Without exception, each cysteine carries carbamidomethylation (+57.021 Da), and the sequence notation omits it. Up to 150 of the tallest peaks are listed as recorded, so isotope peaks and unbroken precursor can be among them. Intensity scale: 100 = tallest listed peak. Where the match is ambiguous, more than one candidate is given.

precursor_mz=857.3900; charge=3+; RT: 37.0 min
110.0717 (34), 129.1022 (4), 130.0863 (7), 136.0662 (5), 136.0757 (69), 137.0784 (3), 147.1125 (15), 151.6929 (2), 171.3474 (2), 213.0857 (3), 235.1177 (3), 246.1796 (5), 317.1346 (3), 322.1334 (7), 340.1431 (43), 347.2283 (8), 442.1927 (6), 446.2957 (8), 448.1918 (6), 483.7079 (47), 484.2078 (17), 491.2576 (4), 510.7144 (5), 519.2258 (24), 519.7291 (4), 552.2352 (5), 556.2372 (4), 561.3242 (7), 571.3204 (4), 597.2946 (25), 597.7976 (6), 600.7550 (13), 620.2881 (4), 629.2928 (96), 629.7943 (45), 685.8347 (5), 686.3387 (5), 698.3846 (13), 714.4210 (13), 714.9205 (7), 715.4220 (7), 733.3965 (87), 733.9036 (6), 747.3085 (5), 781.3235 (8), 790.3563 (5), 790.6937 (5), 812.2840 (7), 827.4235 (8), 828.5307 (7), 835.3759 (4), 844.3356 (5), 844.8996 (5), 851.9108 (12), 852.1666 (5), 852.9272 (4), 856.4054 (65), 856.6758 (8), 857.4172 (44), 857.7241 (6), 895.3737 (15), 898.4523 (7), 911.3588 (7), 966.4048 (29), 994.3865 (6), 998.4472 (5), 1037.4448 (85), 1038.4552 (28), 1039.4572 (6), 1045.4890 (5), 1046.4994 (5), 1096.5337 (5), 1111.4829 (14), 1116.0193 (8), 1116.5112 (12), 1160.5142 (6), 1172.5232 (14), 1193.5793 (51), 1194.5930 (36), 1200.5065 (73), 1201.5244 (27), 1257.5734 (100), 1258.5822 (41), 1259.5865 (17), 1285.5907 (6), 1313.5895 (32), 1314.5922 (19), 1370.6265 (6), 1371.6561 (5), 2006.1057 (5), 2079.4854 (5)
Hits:
1. MAHPSQENAAYLPDM(ox)AEHDVTVK (firm)
Modifications: oxidation on M15
Formula: C109H168N30O38S2
Error: -3.7 ppm
Intensity explained: 73%
Order not shown by the fragments: M1-H3, P4-E7
Fragment assignments: 110.0717 is imm. H; 129.1022 is y1-18; 130.0863 is y1-17; 136.0757 is imm. Y; 137.0784 is imm. Y iso1; 147.1125 is y1; 213.0857 is int PD; 235.1177 is int HP; 246.1796 is y2; 322.1334 is b3-18; 340.1431 is b3; 347.2283 is y3; 442.1927 is int PSQE; 446.2957 is y4; 448.1918 is b8^2+; 483.7079 is b9^2+; 484.2078 is b9^2+ iso1; 510.7144 is b10-17^2+; 519.2258 is b10^2+; 519.7291 is b10^2+ iso1; 556.2372 is int PSQEN; 561.3242 is y5; 597.2946 is y11-64^2+; 597.7976 is y11-64^2+ iso1; 600.7550 is b11^2+; 620.2881 is y11-18^2+; 629.2928 is y11^2+; 629.7943 is y11^2+ iso1; 685.8347 is y12^2+; 686.3387 is y12^2+ iso1; 698.3846 is y6; 781.3235 is b7; 827.4235 is y7; 895.3737 is b8; 898.4523 is y8; 966.4048 is b9; 1037.4448 is b10; 1038.4552 is b10 iso1; 1039.4572 is b10 iso2; 1045.4890 is y9; 1046.4994 is y9 iso1; 1116.0193 is y20^2+; 1116.5112 is y20^2+ iso1; 1160.5142 is y10; 1193.5793 is y11-64; 1194.5930 is y11-64 iso1; 1200.5065 is b11; 1257.5734 is y11; 1258.5822 is y11 iso1; 1259.5865 is y11 iso2; 1285.5907 is parent^2+; 1313.5895 is b12; 1314.5922 is b12 iso1

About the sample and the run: The sample under study is from Homo sapiens. Fragmentation = HCD.